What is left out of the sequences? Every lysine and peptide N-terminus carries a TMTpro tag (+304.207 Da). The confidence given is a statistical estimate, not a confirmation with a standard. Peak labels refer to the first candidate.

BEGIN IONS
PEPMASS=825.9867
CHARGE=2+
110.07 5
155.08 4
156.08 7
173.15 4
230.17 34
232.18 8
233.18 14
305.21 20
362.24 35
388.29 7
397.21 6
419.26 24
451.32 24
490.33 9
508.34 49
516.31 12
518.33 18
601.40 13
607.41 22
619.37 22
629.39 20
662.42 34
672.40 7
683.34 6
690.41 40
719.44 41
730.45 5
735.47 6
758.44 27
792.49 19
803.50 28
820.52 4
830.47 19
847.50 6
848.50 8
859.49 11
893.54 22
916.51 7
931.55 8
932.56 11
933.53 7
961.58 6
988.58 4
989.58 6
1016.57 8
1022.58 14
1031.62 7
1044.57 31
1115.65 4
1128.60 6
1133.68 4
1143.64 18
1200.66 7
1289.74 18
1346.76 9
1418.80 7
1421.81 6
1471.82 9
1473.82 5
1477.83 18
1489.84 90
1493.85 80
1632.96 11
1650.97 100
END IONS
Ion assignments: 451.32 is y1 +K; 508.34 is y2 +G; 607.41 is y3 +V; 735.47 is y4 +Q; 792.49 is y5 +G; 893.54 is y6 +T; 1022.58 is y7 +E; 1289.74 is y10 +PGL; 362.24 is b1 +G; 516.31 is b3 +PG; 629.39 is b4 +L; 758.44 is b5 +E; 859.49 is b6 +T; 916.51 is b7 +G; 1044.57 is b8 +Q; 1143.64 is b9 +V; 1200.66 is b10 +G; 490.33 is y2-H2O; 601.40 is a4; 730.45 is a5; 1016.57 is a8; 1115.65 is a9; 1650.97 is precursor; 397.21 is internal PGLE; 305.21 is whole tag
Likeliest peptide: GPGLETGQVGK (very high)
PTMs: only the fixed ones
Formula: C60[13C]14H125N15[15N]4O22
Theoretical neutral mass: 1649.9598 Da
Error: -0.6 ppm
Matched intensity: 44%
From protein: Filamin-C (FLNC, Q14315)
Protein's organism: Homo sapiens
Peptide ends: one end was not made by the enzyme
Residues the ladder does not order: P2-G3

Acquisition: Species: Homo sapiens. Protein cleavage by trypsin. Mass spectrometer: Q Exactive HF-X. Processing: isotope clusters collapsed and converted to charge 1; other peaks left as measured.